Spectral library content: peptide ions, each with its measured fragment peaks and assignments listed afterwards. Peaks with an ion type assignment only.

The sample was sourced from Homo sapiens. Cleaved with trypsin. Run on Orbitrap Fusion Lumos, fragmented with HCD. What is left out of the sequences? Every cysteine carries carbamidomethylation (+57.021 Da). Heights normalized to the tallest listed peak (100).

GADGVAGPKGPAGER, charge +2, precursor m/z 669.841
129.066; 9 <b2>
175.119; 33 <y1>
226.118; 20 <int(AGP)>
244.093; 12 <b3>
272.124; 8 <int(DGV)>
283.140; 15 <int(GPAG)>
285.156; 11 <int(GVAG)>
301.115; 22 <b4>
355.161; 8 <int(PAGE)>
372.188; 32 <a5>
400.182; 17 <b5>
434.736; 14 <y9++>
443.226; 14 <a6>
453.209; 8 <b6-H2O>
470.254; 41 <y10++>
471.220; 8 <b6>
519.788; 9 <y11++>
528.241; 8 <b7>
529.272; 8 <y5>
548.299; 72 <y12++>
586.294; 34 <y6>
605.812; 29 <y13++>
641.333; 8 <y14++>
660.834; 21 <precursor-H2O++>
811.442; 46 <y8>
868.463; 89 <y9>
939.500; 100 <y10>
1164.565; 15 <b14>
Match probability: 0.99